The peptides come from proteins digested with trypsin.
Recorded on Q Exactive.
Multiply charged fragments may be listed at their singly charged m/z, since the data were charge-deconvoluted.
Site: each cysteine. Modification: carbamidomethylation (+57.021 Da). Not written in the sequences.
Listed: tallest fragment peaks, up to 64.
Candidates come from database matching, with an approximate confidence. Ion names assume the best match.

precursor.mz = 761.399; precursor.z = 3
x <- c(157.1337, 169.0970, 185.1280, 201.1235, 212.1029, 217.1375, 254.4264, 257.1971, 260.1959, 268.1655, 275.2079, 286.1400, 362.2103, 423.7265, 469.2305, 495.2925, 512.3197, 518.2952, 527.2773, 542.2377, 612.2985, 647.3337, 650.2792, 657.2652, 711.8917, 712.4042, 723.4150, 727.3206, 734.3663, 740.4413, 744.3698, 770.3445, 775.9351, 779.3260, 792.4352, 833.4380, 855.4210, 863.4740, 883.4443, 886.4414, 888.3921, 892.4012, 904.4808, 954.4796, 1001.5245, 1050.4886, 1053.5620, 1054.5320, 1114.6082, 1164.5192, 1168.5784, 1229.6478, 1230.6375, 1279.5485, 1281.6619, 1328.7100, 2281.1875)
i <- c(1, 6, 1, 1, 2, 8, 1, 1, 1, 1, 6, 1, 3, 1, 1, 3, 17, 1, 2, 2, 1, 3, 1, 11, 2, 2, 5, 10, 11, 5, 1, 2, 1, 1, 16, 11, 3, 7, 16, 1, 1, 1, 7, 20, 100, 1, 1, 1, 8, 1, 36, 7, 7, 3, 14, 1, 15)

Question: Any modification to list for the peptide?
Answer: Negative.

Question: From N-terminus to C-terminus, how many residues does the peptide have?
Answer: It contains 21 residues.

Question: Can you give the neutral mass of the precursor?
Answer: The value is 2281.175 Da, the product of (m/z − 1.00728) and 3.

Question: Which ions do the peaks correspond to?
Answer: 275.2079 -> y2 +KK | 518.2952 -> y4 +QD | 647.3337 -> y5 +E | 734.3663 -> y6 +S | 833.4380 -> y7 +V | 904.4808 -> y8 +A | 1001.5245 -> y9 +P | 1114.6082 -> y10 +L | 1229.6478 -> y11 +D | 1328.7100 -> y12 +V | 512.3197 -> b5 | 723.4150 -> b7 +PN | 362.2103 -> b7 2+ | 883.4443 -> b8 +C | 954.4796 -> b9 +A | 1053.5620 -> b10 +V | 527.2773 -> b10 2+ | 1168.5784 -> b11 +D | 1281.6619 -> b12 +L | 169.0970 -> b2-NH3 | 268.1655 -> b3-NH3 | 495.2925 -> b5-NH3 | 469.2305 -> b9-NH3 2+ | 257.1971 -> a3 | 212.1029 -> PN internal | 286.1400 -> AVD internal | 542.2377 -> PNCAV internal | 612.2985 -> PAVSEQ internal | 657.2652 -> PNCAVD internal

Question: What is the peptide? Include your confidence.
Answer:
* KGVNLPNCAVDLPAVSEQDKK, 99%

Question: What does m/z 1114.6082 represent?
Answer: m/z 1114.6082: y10, the last 10 residues (LPAVSEQDKK), charge 1+.

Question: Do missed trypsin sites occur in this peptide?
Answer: n = 2; after K1 and K20.

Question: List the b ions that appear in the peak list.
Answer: b5, b7, b8, b9, b10, b11 and b12.

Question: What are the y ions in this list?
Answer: y2, y4, y5, y6, y7, y8, y9, y10, y11 and y12.